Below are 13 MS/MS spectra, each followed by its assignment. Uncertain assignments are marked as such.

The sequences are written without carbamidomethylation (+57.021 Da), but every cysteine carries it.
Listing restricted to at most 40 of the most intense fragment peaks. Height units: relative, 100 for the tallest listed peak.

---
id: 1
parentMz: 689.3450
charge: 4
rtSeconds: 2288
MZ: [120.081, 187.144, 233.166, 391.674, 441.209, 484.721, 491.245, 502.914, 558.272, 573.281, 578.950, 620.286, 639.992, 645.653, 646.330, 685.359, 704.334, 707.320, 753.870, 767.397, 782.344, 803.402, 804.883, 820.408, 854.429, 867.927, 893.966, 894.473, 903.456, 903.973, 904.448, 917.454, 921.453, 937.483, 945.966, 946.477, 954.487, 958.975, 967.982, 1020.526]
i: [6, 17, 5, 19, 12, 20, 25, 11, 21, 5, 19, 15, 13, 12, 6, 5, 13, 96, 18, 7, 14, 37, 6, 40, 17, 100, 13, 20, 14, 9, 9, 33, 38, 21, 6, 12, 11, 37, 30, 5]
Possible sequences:
#1 THREEEVSPARDVVEVTISESQEK (99%)
Modifications: none; Source protein: Zinc finger protein 408 (ZNF408, Q9H9D4)
Peak assignments: 491.245 [y4], 620.286 [y5], 707.320 [y6], 820.408 [y7], 921.453 [y8], 1020.526 [y9], 893.966 [y16++], 937.483 [y17++], 782.344 [b6], 391.674 [b6++], 441.209 [b7++], 484.721 [b8++], 704.334 [b12++], 753.870 [b13++], 502.914 [b13+++], 803.402 [b14++], 867.927 [b15++], 578.950 [b15+++], 917.454 [b16++], 967.982 [b17++], 645.653 [b17+++], 958.975 [b17-H2O++], 894.473 [y16++ 13C]

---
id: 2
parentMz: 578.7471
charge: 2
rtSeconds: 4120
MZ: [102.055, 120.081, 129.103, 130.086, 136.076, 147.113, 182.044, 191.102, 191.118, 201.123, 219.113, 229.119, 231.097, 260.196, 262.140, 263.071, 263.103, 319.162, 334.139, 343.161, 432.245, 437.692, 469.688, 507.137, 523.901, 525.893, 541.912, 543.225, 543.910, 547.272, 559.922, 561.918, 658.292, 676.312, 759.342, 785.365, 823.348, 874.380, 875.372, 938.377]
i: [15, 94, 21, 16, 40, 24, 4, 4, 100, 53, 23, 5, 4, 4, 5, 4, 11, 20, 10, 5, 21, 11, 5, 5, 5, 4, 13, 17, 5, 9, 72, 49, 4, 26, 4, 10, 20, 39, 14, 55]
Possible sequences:
#1 AFDM(+15.99)EDLGDK (99%)
Modifications: oxidation on M4; Source protein: CDGSH iron-sulfur domain-containing protein 1 (CISD1, Q9NZ45)
Peak assignments: 147.113 [y1], 262.140 [y2], 319.162 [y3], 432.245 [y4], 547.272 [y5], 676.312 [y6], 823.348 [y7], 938.377 [y8], 469.688 [y8++], 543.225 [y9++], 219.113 [b2], 334.139 [b3], 129.103 [y1-H2O], 130.086 [y1-NH3], 874.380 [y8-CH4SO], 437.692 [y8-CH4SO++], 191.118 [a2], 201.123 [internal DL-CO], 229.119 [internal DL], 263.071 [internal DM(+15.99)], 263.103 [internal FD], 507.137 [internal DM(+15.99)ED], 102.055 [imm(E)], 120.081 [imm(F)]

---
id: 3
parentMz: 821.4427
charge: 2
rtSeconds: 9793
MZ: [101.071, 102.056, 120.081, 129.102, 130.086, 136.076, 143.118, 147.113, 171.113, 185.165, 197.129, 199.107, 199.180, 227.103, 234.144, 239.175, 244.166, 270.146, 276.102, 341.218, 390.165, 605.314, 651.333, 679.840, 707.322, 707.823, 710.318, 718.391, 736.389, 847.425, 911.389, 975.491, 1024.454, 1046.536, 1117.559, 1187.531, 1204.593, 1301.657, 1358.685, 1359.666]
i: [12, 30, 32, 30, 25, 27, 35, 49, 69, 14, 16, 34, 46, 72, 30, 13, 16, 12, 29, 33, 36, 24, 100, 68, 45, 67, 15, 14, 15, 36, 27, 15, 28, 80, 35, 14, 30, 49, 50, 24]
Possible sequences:
#1 VALGPSAAQELEELSK (99%)
Modifications: none; Source protein: Calcium-activated chloride channel regulator 1 (CLCA1, A8K7I4)
Peak assignments: 147.113 [y1], 234.144 [y2], 605.314 [y5], 718.391 [y6], 847.425 [y7], 975.491 [y8], 1046.536 [y9], 1117.559 [y10], 1204.593 [y11], 1301.657 [y12], 651.333 [y12++], 1358.685 [y13], 679.840 [y13++], 736.389 [y14++], 171.113 [b2], 341.218 [b4], 129.102 [y1-H2O], 130.086 [y1-NH3], 143.118 [a2], 101.071 [imm(Q)], 102.056 [imm(E)]

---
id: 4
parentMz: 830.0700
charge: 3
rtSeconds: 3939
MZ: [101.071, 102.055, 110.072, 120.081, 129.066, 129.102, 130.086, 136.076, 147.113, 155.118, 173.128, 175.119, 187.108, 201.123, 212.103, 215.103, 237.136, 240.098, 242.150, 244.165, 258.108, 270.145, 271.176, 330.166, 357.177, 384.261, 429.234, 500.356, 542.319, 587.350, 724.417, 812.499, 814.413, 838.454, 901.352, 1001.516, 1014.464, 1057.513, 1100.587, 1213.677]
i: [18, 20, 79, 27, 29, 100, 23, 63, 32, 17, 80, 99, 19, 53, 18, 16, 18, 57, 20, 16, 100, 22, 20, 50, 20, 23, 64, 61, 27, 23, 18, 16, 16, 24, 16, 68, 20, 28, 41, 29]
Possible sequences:
#1 SSTVSTTEDTEHLVYNHTTRPL (90%)
Modifications: none; Source protein: Kunitz-type protease inhibitor 1 (SPINT1, O43278)
Peak assignments: 587.350 [y5], 724.417 [y6], 838.454 [y7], 1001.516 [y8], 1100.587 [y9], 1213.677 [y10], 1057.513 [y18++], 258.108 [b3-H2O], 357.177 [b4-H2O], 102.055 [imm(E)], 110.072 [imm(H)], 136.076 [imm(Y)]

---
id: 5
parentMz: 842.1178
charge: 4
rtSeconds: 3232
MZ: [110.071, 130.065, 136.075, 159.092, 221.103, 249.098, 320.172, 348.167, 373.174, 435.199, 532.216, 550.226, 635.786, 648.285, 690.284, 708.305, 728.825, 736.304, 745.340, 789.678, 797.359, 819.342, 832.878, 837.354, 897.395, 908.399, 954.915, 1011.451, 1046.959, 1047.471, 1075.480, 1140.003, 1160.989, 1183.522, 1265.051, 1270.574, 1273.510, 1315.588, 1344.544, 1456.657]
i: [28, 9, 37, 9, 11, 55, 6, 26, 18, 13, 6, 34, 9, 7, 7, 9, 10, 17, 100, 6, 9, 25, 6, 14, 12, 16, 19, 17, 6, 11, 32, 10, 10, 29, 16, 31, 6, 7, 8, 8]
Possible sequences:
#1 (-17.03)-QHVSDWTYSEGALDEAHWPQHYPACGGQR (99%)
Modifications: cyclisation to pyroglutamate on the N-terminus; Source protein: Carbonic anhydrase 6 (CA6, P23280)
Peak assignments: 648.285 [y6], 745.340 [y7], 373.174 [y7++], 908.399 [y8], 1270.574 [y11], 635.786 [y11++], 1456.657 [y12], 728.825 [y12++], 797.359 [y13++], 832.878 [y14++], 897.395 [y15++], 954.915 [y16++], 1011.451 [y17++], 1046.959 [y18++], 1075.480 [y19++], 1140.003 [y20++], 1183.522 [y21++], 1265.051 [y22++], 1315.588 [y23++], 249.098 [b2], 348.167 [b3], 435.199 [b4], 550.226 [b5], 736.304 [b6], 837.354 [b7], 1273.510 [b11], 1344.544 [b12], 1160.989 [b20++], 532.216 [b5-H2O], 819.342 [b7-H2O], 221.103 [a2], 320.172 [a3], 708.305 [a6], 110.071 [imm(H)], 136.075 [imm(Y)], 159.092 [imm(W)]

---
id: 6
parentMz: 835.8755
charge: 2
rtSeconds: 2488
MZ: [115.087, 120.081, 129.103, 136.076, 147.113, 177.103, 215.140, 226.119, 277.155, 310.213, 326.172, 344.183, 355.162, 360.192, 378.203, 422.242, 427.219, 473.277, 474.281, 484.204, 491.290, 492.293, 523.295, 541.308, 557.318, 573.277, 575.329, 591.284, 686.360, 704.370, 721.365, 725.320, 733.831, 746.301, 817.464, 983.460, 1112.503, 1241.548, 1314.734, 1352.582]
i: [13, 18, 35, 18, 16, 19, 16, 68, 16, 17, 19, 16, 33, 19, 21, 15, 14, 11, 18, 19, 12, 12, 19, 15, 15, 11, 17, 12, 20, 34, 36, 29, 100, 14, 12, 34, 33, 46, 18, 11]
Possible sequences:
#1 GFPQEEFDGNQFQK (99%)
Modifications: none
Peak assignments: 147.113 [y1], 422.242 [y3], 721.365 [y6], 983.460 [y8], 1112.503 [y9], 1241.548 [y10], 733.831 [y12++], 129.103 [y1-H2O], 1352.582 [y11-NH3], 725.320 [y12-NH3++], 177.103 [a2], 355.162 [internal PQE], 484.204 [internal PQEE], 746.301 [internal PQEEFD], 120.081 [imm(F)]

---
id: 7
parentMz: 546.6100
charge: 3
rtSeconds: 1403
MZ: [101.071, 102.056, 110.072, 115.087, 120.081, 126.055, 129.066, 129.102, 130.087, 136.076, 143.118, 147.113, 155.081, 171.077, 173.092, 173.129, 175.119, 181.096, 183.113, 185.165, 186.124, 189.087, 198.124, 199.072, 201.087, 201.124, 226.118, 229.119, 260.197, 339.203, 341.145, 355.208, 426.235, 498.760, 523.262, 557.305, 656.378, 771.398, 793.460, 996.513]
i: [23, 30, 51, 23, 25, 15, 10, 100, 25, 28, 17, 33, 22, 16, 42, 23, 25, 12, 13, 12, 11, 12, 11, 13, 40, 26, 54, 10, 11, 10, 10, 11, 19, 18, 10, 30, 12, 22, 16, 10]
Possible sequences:
#1 ESPQLSPQDVTTHAK (90%)
Modifications: none; Source protein: Pre-mRNA-processing-splicing factor 8 (PRPF8, Q6P2Q9)
Peak assignments: 147.113 [y1], 355.208 [y3], 557.305 [y5], 656.378 [y6], 771.398 [y7], 996.513 [y9], 498.760 [y9++], 129.102 [y1-H2O], 130.087 [y1-NH3], 201.124 [y2-NH3], 199.072 [b2-H2O], 102.056 [a1], 189.087 [a2], 339.203 [internal PQL], 341.145 [internal PQD], 426.235 [internal SPQL], 101.071 [imm(Q)], 110.072 [imm(H)]

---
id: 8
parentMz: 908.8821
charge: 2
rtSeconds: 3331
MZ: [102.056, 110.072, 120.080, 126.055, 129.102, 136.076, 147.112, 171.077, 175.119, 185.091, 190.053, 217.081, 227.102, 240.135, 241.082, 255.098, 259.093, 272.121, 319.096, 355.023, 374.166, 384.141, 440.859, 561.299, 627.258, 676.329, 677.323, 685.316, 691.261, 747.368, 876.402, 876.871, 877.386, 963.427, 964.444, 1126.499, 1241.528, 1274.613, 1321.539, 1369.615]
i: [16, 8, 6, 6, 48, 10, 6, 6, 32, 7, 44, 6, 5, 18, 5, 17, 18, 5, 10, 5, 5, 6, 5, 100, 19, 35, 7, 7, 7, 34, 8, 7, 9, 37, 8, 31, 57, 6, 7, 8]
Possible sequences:
#1 (+42.01)-M(+15.99)EEKDYSEADGLSER (99%)
Modifications: acetylation on the N-terminus and oxidation on M1; Source protein: Band 4.1-like protein 1 (EPB41L1, Q9H4G0)
Peak assignments: 175.119 [y1], 561.299 [y5], 676.329 [y6], 747.368 [y7], 876.402 [y8], 963.427 [y9], 1126.499 [y10], 1241.528 [y11], 1369.615 [y12], 685.316 [y12++], 190.053 [b1], 319.096 [b2], 691.261 [b5], 374.166 [y3-NH3], 255.098 [b2-CH4SO], 384.141 [b3-CH4SO], 627.258 [b5-CH4SO], 217.081 [internal SE], 241.082 [internal EE-H2O], 259.093 [internal EE], 102.056 [imm(E)], 136.076 [imm(Y)]

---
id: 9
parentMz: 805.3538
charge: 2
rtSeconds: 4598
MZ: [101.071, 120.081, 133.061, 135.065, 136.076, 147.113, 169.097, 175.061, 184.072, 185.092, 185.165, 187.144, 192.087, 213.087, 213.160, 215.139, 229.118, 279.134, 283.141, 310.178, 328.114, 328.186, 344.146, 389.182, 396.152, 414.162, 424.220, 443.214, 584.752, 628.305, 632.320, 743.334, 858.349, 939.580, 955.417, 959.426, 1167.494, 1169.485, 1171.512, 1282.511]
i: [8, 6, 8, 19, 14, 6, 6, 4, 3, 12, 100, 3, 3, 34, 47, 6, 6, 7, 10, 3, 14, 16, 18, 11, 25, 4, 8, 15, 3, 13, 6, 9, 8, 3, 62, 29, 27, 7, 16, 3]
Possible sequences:
#1 VLDDPDPDDGFNYK (99%)
Modifications: none; Source protein: Calumenin (CALU, O43852)
Peak assignments: 147.113 [y1], 310.178 [y2], 424.220 [y3], 628.305 [y5], 743.334 [y6], 955.417 [y8], 1167.494 [y10], 1282.511 [y11], 213.160 [b2], 328.186 [b3], 443.214 [b4], 185.165 [a2], 185.092 [internal DP-CO], 213.087 [internal DP], 229.118 [internal LD], 328.114 [internal DDP], 344.146 [internal LDD], 120.081 [imm(F)], 136.076 [imm(Y)]

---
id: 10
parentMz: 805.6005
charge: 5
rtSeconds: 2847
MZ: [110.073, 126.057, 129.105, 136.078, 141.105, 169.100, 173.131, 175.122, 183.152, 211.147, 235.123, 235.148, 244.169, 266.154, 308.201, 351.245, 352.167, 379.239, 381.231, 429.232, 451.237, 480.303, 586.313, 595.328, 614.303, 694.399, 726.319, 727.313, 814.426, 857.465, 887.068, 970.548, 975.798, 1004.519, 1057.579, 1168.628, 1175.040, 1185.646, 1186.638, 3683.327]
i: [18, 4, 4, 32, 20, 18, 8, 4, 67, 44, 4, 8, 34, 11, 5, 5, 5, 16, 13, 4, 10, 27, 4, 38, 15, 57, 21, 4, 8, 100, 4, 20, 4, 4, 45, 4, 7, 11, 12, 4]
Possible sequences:
#1 (+43.01)-LGDETRLPPAPGPGESSHSICPAQVELQSLYVDVHPK (60%)
Peak assignments: 244.169 [y2], 381.231 [y3], 480.303 [y4], 595.328 [y5], 694.399 [y6], 857.465 [y7], 429.232 [y7++], 970.548 [y8], 1057.579 [y9], 1185.646 [y10], 1168.628 [y10-NH3], 129.105 [a1], 141.105 [internal PA-CO], 169.100 [internal PA], 183.152 [internal LP-CO], 211.147 [internal LP], 235.123 [internal HP], 266.154 [internal PPA], 308.201 [internal LPP], 352.167 [internal DVH], 379.239 [internal LPPA], 451.237 [internal VDVH], 110.073 [imm(H)], 136.078 [imm(Y)]

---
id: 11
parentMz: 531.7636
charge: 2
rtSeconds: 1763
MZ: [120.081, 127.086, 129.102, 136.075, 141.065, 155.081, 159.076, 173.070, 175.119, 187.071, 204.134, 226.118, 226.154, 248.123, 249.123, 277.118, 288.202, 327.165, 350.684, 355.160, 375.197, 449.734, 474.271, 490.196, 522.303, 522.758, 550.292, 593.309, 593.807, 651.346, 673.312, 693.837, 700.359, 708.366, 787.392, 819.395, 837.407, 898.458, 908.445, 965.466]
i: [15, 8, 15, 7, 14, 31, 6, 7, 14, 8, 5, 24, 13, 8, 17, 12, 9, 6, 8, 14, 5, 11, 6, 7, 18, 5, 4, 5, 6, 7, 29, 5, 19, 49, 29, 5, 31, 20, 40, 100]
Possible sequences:
#1 PGAEGEYALR (99%)
Modifications: none; Source protein: Phospholipase A and acyltransferase 5 (PLAAT5, Q96KN8)
Peak assignments: 175.119 [y1], 288.202 [y2], 522.303 [y4], 651.346 [y5], 708.366 [y6], 837.407 [y7], 908.445 [y8], 965.466 [y9], 155.081 [b2], 226.118 [b3], 355.160 [b4], 819.395 [y7-H2O], 127.086 [a2], 327.165 [a4], 522.758 [precursor-H2O++], 159.076 [internal EG-CO], 187.071 [internal EG], 136.075 [imm(Y)]

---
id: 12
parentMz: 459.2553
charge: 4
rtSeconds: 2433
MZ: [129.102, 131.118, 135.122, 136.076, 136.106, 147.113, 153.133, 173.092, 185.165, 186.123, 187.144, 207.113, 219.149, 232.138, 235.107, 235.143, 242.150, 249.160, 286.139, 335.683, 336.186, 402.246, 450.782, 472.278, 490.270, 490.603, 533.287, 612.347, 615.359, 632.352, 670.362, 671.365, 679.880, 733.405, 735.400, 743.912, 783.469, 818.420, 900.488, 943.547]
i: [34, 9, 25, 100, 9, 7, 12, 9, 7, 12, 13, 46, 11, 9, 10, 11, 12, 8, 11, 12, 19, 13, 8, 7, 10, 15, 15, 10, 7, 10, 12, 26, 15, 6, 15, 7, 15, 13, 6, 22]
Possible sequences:
#1 AYLQETGKPLDETLKK (90%)
Modifications: none; Source protein: Annexin A1 (ANXA1, P04083)
Peak assignments: 147.113 [y1], 733.405 [y6], 943.547 [y8], 472.278 [y8++], 615.359 [y11++], 679.880 [y12++], 743.912 [y13++], 235.107 [b2], 129.102 [y1-H2O], 671.365 [y12-NH3++], 735.400 [y13-NH3++], 207.113 [a2], 186.123 [internal GK], 242.150 [internal LQ], 136.076 [imm(Y)]

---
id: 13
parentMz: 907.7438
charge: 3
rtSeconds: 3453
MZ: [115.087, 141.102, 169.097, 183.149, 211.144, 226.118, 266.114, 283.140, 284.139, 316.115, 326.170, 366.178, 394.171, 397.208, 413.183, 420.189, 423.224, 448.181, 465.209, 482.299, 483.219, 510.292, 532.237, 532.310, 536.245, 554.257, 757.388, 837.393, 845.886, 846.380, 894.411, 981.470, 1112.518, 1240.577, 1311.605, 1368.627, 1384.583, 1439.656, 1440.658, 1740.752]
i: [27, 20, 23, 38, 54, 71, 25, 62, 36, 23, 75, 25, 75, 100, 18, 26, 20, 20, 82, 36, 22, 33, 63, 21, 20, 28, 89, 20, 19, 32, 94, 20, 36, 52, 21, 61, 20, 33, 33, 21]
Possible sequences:
#1 EGPQAAGEELGNEAGAGAMSHPKPWET (90%)
Modifications: none; Source protein: Paraneoplastic antigen-like protein 5 (PNMA5, Q96PV4)
Peak assignments: 532.237 [y4], 757.388 [y6], 981.470 [y8], 1112.518 [y9], 1240.577 [y11], 1311.605 [y12], 1368.627 [y13], 1439.656 [y14], 483.219 [b5], 554.257 [b6], 1740.752 [b19], 266.114 [b3-H2O], 394.171 [b4-H2O], 465.209 [b5-H2O], 536.245 [b6-H2O], 226.118 [internal PQ], 283.140 [internal GPQ], 284.139 [internal PW], 316.115 [internal GEE], 413.183 [internal PWE], 1440.658 [y14 13C]

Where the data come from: This one is from Homo sapiens. Ion dissociation was performed by HCD.